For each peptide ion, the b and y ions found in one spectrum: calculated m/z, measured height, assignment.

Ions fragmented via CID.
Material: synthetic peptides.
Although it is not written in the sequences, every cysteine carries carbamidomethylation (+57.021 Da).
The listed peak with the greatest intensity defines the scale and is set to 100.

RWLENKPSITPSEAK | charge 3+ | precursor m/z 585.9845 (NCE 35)
218.1499 25 y2
343.1877 10 b2
347.1925 2 y3
373.2082 1 y7++
414.2298 3 b6++
416.7242 1 y8++
434.2245 2 y4
456.2718 47 b3
462.7561 12 b7++
465.2505 64 y9++
506.2722 6 b8++
529.2980 10 y10++
531.2773 27 y5
562.8142 9 b9++
613.3380 6 b10++
632.3250 27 y6
650.8408 1 y12++
661.8644 3 b11++
699.3573 35 b5
705.3804 4 b12++
707.3828 3 y13++
745.4091 22 y7
769.9017 100 b13++
800.4225 7 y14++
805.4203 17 b14++
827.4523 86 b6
832.4411 25 y8
929.4938 82 y9
1124.6211 1 b9
1225.6688 1 b10

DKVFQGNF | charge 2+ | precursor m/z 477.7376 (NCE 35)
166.0863 10 y1
244.1292 14 b2
245.6366 8 b4++
280.1292 22 y2
337.1506 34 y3
338.1767 6 b6++
343.1976 13 b3
395.1981 10 b7++
420.2242 7 y7++
465.2092 32 y4
490.2660 33 b4
612.2776 22 y5
618.3246 56 b5
675.3461 100 b6
711.3461 59 y6
789.3890 27 b7

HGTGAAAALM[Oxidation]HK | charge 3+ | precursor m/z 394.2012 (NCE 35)
142.5895 4 y2++
147.1128 5 y1
195.0876 3 b2
212.6006 3 b5++
248.1192 6 b6++
272.6492 19 y4++
284.1717 36 y2
296.1353 25 b3
308.1678 61 y5++
319.1562 21 b8++
343.6863 61 y6++
353.1568 5 b4
375.6983 47 b9++
379.2049 40 y7++
414.7234 2 y8++
424.1939 46 b5
431.2071 30 y3
443.2342 13 y9++
449.2160 5 b10++
493.7580 13 y10++
495.2310 100 b6
517.7454 30 b11++
522.2687 53 y11++
544.2912 69 y4
566.2681 67 b7
615.3283 68 y5
637.3052 26 b8
686.3654 20 y6
750.3893 3 b9
757.4025 3 y7
897.4247 5 b10

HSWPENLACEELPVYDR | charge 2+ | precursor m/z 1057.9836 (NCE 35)
411.1775 7 b3
453.2092 4 y3
590.7688 1 y9++
637.2729 3 b5
649.3304 50 y5
677.2800 1 b11++
733.8221 3 b12++
751.3158 4 b6
762.4145 16 y6
782.3484 1 b13++
852.8985 11 y14++
864.3999 7 b7
891.4570 10 y7
935.4370 6 b8
945.9382 65 y15++
989.4542 5 y16++
1020.4996 14 y8
1095.4677 4 b9
1180.5303 23 y9
1224.5103 7 b10
1251.5674 32 y10
1353.5529 13 b11
1364.6515 11 y11
1466.6368 32 b12
1478.6945 14 y12
1607.7369 3 y13
1662.7581 6 b14
1704.7898 100 y14
1825.8214 1 b15
1890.8690 17 y15
1940.8484 12 b16
1977.9011 4 y16

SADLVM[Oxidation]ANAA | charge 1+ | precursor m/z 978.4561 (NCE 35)
486.2558 2 b5
493.2075 11 y5
592.2759 7 y6
633.2913 11 b6
704.3284 23 b7
705.3600 3 y7
818.3713 22 b8
820.3869 6 y8
889.4084 100 b9
891.4241 1 y9

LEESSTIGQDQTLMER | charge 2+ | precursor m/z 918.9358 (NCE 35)
304.1616 3 y2
372.1765 3 b3
435.2020 12 y3
459.2086 2 b4
546.2406 1 b5
548.2861 6 y4
595.7953 2 y10++
647.2883 4 b6
649.3338 9 y5
689.8352 1 y12++
733.3512 3 y13++
760.3723 11 b7
777.3923 7 y6
797.8725 6 y14++
817.3938 2 b8
892.4193 23 y7
945.4524 3 b9
1020.4778 10 y8
1060.4794 8 b10
1077.4994 100 y9
1188.5378 3 b11
1190.5834 18 y10
1289.5856 2 b12
1291.6311 9 y11
1378.6631 6 y12
1402.6697 5 b13
1465.6952 4 y13
1533.7101 2 b14
1662.7527 2 b15

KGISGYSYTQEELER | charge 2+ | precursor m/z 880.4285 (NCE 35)
299.2078 5 b3
304.1616 4 y2
347.1819 1 b7++
386.2398 7 b4
417.2456 16 y3
443.2613 10 b5
543.2667 1 b10++
546.2882 20 y4
606.3246 23 b6
607.7880 7 b11++
659.3015 1 y10++
675.3308 22 y5
693.3566 12 b7
731.3282 3 y12++
787.8703 3 y13++
793.3727 2 b14++
803.3893 20 y6
816.3810 14 y14++
856.4199 18 b8
904.4371 50 y7
957.4677 7 b9
1067.5004 58 y8
1085.5262 9 b10
1154.5323 100 y9
1214.5688 16 b11
1317.5957 29 y10
1343.6113 13 b12
1374.6172 44 y11
1456.6954 4 b13
1461.6492 53 y12
1574.7333 6 y13
1585.7380 11 b14
1631.7548 29 y14

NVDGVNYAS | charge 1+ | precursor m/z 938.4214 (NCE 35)
386.1670 3 b4
454.1932 4 y4
485.2354 12 b5
599.2784 12 b6
610.2831 3 y6
725.3101 17 y7
762.3417 79 b7
824.3785 3 y8
833.3788 100 b8

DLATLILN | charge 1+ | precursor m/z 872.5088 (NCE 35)
359.2289 1 y3
401.2031 2 b4
472.3130 3 y4
514.2871 26 b5
573.3607 6 y5
627.3712 100 b6
644.3978 3 y6
740.4553 97 b7

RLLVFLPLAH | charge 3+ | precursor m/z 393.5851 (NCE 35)
219.1290 33 y4++
227.1139 1 y2
275.6710 11 y5++
315.2103 7 b5++
340.1979 3 y3
349.2052 6 y6++
371.7523 100 b6++
383.2765 2 b3
420.2787 1 b7++
437.2507 95 y4
482.3449 10 b4
511.8235 4 y9++
512.3393 1 b9++
550.3348 6 y5
629.4133 45 b5
697.4032 2 y6
742.4974 13 b6

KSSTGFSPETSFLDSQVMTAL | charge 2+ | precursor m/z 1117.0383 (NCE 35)
404.2140 1 b4
435.2272 8 y4
461.2354 3 b5
534.2956 3 y5
608.3038 27 b6
628.7933 3 b12++
662.3542 5 y6
685.3353 1 b13++
695.3359 43 b7
742.8488 4 b14++
749.3862 5 y7
786.3648 3 b15++
792.3887 3 b8
850.3941 9 b16++
864.4131 4 y8
899.9283 20 b17++
921.4312 25 b9
965.4485 16 b18++
977.4972 20 y9
1015.9724 57 b19++
1022.4789 24 b10
1051.4910 100 b20++
1124.5657 1 y10
1211.5977 4 y11
1256.5793 23 b12
1312.6454 7 y12
1369.6635 36 b13
1484.6903 29 b14
1538.7407 37 y14
1571.7224 9 b15
1625.7727 12 y15
1699.7810 21 b16
1798.8494 40 b17
1829.8625 3 y17
1929.8899 8 b18
1930.9103 7 y18

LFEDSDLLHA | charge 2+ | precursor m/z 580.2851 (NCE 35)
227.1139 5 y2
261.1598 40 b2
340.1979 4 y3
390.2024 6 b3
453.2820 7 y4
505.2293 8 b4
523.7431 13 y9++
535.7613 14 b9++
568.3090 7 y5
655.3409 12 y6
707.2883 2 b6
770.3679 32 y7
820.3723 2 b7
899.4105 100 y8
933.4564 5 b8
1046.4789 9 y9

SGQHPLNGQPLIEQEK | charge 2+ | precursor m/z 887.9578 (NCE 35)
276.1554 1 y2
404.2140 3 y3
410.1783 21 b4
507.2310 1 b5
508.7491 2 b10++
533.2566 11 y4
565.2911 8 b11++
578.3038 1 y10++
620.3151 7 b6
621.8331 3 b12++
646.3406 8 y5
683.3723 9 y12++
686.3544 3 b13++
734.3580 10 b7
750.3837 3 b14++
751.9017 14 y13++
759.4247 8 y6
791.3795 4 b8
814.9050 6 b15++
815.9310 7 y14++
844.4418 10 y15++
856.4775 100 y7
919.4380 32 b9
984.5360 2 y8
1016.4908 2 b10
1041.5575 16 y9
1129.5748 6 b11
1155.6005 12 y10
1242.6589 20 b12
1268.6844 6 y11
1365.7373 60 y12
1371.7015 9 b13
1499.7601 3 b14
1628.8027 2 b15

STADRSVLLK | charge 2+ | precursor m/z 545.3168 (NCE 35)
189.0870 5 b2
260.1241 22 b3
358.2449 24 y6++
359.1799 1 b7++
373.2809 16 y3
375.1510 9 b4
415.7220 17 b8++
451.2769 12 y8++
472.3493 9 y4
501.8008 20 y9++
531.2521 15 b5
559.3813 5 y5
618.2842 4 b6
715.4825 20 y6
717.3526 30 b7
830.5094 100 y7
901.5466 8 y8
943.5208 96 b9